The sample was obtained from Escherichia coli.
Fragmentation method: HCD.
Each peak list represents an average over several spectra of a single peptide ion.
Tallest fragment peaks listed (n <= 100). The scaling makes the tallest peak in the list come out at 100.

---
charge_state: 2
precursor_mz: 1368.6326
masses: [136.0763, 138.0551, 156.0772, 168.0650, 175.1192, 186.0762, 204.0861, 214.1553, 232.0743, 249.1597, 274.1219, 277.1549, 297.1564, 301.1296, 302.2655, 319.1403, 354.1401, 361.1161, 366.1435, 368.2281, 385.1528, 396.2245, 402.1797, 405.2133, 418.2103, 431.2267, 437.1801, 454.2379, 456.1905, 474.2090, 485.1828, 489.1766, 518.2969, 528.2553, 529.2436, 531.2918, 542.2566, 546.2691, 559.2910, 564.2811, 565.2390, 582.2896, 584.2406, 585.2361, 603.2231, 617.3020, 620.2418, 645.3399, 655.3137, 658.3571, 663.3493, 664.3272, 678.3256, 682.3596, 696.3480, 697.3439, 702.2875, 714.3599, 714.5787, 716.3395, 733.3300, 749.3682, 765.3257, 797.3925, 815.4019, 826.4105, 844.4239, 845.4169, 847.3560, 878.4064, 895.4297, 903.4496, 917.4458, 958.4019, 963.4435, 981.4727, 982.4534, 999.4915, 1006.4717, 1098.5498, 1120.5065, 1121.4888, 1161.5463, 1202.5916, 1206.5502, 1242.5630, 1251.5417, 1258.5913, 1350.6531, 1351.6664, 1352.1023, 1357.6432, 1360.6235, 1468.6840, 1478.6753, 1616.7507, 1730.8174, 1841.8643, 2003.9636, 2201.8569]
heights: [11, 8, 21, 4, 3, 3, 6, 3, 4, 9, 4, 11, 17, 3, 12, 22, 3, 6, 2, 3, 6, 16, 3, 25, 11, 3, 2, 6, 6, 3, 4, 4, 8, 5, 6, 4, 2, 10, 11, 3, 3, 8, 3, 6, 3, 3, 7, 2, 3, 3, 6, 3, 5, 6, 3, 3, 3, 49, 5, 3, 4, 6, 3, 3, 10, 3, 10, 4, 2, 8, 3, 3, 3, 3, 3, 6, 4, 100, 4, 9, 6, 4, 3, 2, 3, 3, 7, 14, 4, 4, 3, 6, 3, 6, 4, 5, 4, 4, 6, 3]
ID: YLQLC(cam)AEQNMQVC(cam)VPSTPAQVYH (99%)
Theoretical neutral mass: 2735.2506 Da | Explained intensity: 69% | From protein: 2-oxoglutarate dehydrogenase E1 component (sucA, P0AFG3) | Position in protein: 737-759 | Organism: Escherichia coli | Order taken from the database: Y1-L2, P15-S16
Explained peaks:
m/z 156.08: y1+
m/z 319.14: y2+
m/z 418.21: y3+
m/z 546.27: y4+
m/z 617.30: y5+
m/z 714.36: y6+
m/z 815.40: y7+
m/z 999.49: y9+
m/z 1098.55: y10+
m/z 1258.59: y11+
m/z 1357.64: y12+
m/z 1616.75: y14+
m/z 1730.82: y15+
m/z 277.15: b2+
m/z 405.21: b3+
m/z 518.30: b4+
m/z 678.33: b5+
m/z 749.37: b6+
m/z 878.41: b7+
m/z 1006.47: b8+
m/z 1120.51: b9+
m/z 1251.54: b10+
m/z 1478.68: b12+
m/z 301.13: y2-H2O+
m/z 528.26: y4-H2O+
m/z 529.24: y4-NH3+
m/z 697.34: y6-NH3+
m/z 797.39: y7-H2O+
m/z 981.47: y9-H2O+
m/z 982.45: y9-NH3+
m/z 1468.68: y13-NH3+
m/z 1841.86: y16-NH3+
m/z 249.16: a2+
m/z 232.07: int C(cam)A
m/z 274.12: int LC(cam)
m/z 297.16: int PAQ
m/z 361.12: int C(cam)AE
m/z 396.22: int PAQV
m/z 402.18: int QLC(cam)
m/z 474.21: int LC(cam)AE
m/z 489.18: int C(cam)AEQ
m/z 559.29: int PAQVY
m/z 582.29: int PSTPAQ
m/z 136.08: immonium Y